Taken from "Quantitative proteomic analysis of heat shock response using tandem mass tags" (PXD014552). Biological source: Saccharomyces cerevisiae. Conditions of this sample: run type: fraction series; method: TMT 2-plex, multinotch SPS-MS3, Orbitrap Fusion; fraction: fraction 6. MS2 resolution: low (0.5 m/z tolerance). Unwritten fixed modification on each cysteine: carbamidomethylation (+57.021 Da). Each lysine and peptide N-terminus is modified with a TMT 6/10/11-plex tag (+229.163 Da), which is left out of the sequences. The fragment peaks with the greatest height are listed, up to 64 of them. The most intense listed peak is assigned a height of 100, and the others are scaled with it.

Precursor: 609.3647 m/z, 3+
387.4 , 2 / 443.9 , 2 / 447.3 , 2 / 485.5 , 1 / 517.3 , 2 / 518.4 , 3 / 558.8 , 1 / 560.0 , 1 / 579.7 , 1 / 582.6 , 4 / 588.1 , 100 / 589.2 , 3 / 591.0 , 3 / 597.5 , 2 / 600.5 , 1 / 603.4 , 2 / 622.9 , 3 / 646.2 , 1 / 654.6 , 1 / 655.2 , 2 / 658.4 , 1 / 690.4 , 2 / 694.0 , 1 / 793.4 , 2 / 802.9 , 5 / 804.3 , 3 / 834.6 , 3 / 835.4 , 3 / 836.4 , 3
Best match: no reliable match
Observed mass: 1825.072 Da